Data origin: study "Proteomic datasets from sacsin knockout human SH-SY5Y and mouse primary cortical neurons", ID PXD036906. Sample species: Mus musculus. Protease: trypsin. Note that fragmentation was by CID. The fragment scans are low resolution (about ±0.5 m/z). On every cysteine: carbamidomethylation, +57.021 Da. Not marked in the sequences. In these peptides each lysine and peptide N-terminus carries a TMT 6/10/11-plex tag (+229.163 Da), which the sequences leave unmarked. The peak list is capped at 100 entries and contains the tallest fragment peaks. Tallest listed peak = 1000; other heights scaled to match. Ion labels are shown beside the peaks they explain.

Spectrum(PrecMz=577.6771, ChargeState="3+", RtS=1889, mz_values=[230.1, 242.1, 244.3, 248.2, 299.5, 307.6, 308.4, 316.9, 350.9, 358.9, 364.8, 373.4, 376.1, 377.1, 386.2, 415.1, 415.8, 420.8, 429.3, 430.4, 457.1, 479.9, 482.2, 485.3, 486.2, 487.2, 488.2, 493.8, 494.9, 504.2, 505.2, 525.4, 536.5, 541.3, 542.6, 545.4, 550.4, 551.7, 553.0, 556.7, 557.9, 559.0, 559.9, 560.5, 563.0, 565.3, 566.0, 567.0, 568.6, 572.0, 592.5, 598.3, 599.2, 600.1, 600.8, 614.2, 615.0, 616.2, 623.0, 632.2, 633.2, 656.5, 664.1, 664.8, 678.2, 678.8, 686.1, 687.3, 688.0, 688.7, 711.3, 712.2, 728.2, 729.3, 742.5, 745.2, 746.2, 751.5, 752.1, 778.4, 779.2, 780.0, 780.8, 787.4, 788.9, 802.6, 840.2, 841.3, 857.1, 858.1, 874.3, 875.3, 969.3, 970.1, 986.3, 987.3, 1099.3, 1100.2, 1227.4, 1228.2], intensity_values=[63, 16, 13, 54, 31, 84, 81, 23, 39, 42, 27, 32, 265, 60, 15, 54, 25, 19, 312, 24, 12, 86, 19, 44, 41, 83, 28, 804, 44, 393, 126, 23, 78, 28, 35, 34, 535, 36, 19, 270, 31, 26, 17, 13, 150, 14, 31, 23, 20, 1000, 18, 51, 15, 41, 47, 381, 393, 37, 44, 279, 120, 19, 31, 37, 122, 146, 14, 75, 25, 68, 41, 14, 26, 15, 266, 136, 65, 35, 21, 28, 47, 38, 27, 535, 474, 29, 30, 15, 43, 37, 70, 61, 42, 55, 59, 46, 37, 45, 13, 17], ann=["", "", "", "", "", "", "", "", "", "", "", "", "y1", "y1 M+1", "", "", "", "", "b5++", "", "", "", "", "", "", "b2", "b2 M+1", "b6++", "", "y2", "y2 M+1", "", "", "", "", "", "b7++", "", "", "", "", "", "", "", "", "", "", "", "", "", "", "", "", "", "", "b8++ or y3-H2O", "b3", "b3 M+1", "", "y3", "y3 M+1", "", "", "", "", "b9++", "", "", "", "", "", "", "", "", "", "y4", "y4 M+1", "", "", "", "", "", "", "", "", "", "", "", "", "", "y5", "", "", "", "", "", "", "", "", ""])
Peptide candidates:
#1 RTQLEEIQQK: 0.99
Elemental formula: C69[13C]8H133N19[15N]2O23
Error: +0.1 ppm
Explained intensity: 44%
Backbone bonds with an ion: 7 of 9
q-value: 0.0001
Measured neutral mass: 1730.009 Da
Stretches of unproven order: R1-T2, L4-E5